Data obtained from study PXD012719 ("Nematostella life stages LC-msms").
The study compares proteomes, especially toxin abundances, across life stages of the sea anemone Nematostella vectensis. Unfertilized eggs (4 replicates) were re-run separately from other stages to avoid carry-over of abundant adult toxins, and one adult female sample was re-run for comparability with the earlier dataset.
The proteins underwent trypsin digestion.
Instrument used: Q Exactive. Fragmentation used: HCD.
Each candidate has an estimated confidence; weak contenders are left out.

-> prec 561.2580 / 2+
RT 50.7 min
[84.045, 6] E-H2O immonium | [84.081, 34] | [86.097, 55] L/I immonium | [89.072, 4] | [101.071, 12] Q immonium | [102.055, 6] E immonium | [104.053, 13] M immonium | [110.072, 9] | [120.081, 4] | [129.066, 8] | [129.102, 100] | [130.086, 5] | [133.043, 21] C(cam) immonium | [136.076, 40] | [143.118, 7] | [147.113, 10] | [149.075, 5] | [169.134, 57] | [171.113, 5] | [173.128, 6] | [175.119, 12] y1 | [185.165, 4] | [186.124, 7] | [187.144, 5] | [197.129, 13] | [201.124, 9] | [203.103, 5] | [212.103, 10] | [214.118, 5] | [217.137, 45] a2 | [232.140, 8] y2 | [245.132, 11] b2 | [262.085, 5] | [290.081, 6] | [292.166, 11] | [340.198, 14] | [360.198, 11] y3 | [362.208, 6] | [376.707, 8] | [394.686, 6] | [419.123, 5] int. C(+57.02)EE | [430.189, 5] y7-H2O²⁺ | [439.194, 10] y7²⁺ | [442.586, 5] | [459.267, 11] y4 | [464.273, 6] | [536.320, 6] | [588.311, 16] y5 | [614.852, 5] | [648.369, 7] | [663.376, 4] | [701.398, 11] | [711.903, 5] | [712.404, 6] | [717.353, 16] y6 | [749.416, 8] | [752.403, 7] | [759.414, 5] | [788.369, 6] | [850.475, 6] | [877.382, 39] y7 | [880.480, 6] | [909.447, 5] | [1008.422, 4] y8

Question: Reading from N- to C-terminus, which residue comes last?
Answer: It is arginine (R).

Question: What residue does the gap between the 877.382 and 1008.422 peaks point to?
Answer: Between the peaks lies a gap of 131.040, matching methionine (M), for which the residue mass is 131.040.

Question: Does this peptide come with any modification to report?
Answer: Yes. The peptide carries the following: carbamidomethylation on C3.

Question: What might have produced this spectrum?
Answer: LMC(+57.02)EEVQGR, 0.99